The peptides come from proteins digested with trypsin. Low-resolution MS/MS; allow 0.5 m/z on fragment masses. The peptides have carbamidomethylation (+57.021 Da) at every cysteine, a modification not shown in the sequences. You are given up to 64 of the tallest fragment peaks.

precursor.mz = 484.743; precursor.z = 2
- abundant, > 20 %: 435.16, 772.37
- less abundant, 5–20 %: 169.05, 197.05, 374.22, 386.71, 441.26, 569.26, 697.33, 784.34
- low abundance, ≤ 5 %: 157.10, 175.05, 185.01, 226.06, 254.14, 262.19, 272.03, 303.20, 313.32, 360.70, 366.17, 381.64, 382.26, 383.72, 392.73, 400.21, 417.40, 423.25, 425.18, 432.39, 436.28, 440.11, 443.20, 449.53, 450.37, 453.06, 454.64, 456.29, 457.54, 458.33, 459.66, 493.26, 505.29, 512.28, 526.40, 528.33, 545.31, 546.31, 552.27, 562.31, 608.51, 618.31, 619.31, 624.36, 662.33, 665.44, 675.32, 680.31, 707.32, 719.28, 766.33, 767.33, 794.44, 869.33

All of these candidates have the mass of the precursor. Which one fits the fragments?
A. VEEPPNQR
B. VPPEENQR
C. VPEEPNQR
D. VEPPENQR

The peptide is VPPEENQR (B).

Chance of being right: 99%
Assignments:
ion	m/z
a(2)	169.05
y(1)	175.05
b(2)	197.05
y(2)	303.20
y(6)²⁺	386.71
y(3)	417.40
y(7)²⁺	435.16
y(4)	546.31
y(5)	675.32
a(7)	766.33
y(6)	772.37